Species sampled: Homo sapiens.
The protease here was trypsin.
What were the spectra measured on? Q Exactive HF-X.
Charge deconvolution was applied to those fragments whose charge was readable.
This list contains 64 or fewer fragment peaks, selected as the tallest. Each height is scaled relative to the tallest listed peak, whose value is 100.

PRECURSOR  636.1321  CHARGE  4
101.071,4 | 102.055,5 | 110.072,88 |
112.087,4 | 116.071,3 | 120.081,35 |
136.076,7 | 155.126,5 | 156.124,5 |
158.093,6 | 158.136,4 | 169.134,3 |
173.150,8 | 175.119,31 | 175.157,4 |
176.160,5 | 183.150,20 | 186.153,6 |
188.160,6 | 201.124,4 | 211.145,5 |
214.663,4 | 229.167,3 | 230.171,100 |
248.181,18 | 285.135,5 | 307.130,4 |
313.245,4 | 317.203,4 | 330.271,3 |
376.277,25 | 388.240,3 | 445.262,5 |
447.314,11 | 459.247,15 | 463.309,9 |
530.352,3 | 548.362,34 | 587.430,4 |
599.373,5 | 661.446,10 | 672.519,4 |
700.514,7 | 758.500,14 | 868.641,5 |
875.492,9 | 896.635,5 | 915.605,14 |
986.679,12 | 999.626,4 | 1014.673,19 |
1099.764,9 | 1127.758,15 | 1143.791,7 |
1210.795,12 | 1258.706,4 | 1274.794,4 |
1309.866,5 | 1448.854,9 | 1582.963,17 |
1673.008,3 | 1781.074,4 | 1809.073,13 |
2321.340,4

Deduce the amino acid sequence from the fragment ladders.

Converting the precursor at m/z 636.1321 (4+) to neutral mass gives 2540.499 Da.

y series (read from the C-terminus; start 19.018, water plus a proton):
y1 376.277: +357.259 = K(+229.16)
y2 447.314: +71.037 = A
y3 548.362: +101.048 = T
y4 661.446: +113.084 = L/I
y5 758.500: +97.054 = P
Remaining mass between the last y ion and MH+: 1783.01 = an unresolved gap

b fragments, read from the N-terminus, starting with one proton (1.007):
b1 317.203: +316.196 = S with the terminal +229.16
b2 388.240: +71.037 = A
b3 445.262: +57.022 = G
b5 915.605: +470.343 = a gap that could be K(+229.16) + L/I
b6 1014.673: +99.068 = V
b7 1127.758: +113.085 = L/I
b8 1274.794: +147.036 = M(+15.99)

Given the precursor mass, the b ion at 1274.794 and the y ion at 758.500 break bonds that are 509.22 apart: an unresolved gap

That gives [TMT6plex]-SAG[gap 470.343]VLM[Oxidation][gap 509.22]PLTAK[TMT6plex]; these steps do not settle the rest. Mass does not tell L from I, so L stands for either.

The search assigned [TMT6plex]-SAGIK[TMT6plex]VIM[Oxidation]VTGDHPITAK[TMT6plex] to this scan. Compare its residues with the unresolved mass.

IK[TMT6plex] accounts for the 470.343 gap (calc. 470.342).
VTGDH accounts for the 509.22 gap (calc. 509.223).
Its calculated mass is 2540.497 Da, and the precursor gives 2540.499.

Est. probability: 99%
Annotation: 230.171 = intact tag, 110.072 = immonium H, 548.362 = y3, 376.277 = y1, 1014.673 = b6, 1582.963 = b12-64, 1127.758 = b7, 915.605 = b5, 758.500 = y5, 1210.795 = b8-64, 986.679 = a6, 447.314 = y2, 661.446 = y4, 1099.764 = a7, 1309.866 = b9-64, 445.262 = b3, 1274.794 = b8, 317.203 = b1, 388.240 = b2, 530.352 = y3-18